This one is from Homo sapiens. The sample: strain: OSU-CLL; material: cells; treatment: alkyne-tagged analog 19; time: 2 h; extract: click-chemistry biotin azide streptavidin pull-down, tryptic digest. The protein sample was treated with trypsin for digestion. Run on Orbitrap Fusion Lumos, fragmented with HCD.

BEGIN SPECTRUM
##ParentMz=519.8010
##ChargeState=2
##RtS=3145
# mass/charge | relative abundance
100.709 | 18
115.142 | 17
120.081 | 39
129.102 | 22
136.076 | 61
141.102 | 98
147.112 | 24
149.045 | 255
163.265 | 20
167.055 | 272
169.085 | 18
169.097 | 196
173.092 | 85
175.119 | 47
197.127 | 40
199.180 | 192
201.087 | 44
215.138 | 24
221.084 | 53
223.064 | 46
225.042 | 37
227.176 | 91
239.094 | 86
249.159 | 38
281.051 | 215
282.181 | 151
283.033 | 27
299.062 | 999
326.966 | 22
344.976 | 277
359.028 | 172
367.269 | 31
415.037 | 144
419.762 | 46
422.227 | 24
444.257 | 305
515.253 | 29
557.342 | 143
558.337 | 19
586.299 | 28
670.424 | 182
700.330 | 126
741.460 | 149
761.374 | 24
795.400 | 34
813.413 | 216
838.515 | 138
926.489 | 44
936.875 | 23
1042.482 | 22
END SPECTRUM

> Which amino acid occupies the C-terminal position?
That is arginine (R).

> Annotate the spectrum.
y(1) 175.119 | y(4) 444.257 | y(5) 557.342 | y(6) 670.424 | y(7) 741.460 | y(8) 838.515 | y(8)^2 419.762 | b(2) 201.087 | a(2) 173.092 | int. PAI 282.181

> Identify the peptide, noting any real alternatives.
1) AEPAIIPATR (almost certain)

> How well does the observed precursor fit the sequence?
Calculated m/z: 519.8007; error: +0.5 ppm.

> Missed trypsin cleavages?
No missed cleavages.

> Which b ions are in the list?
b2.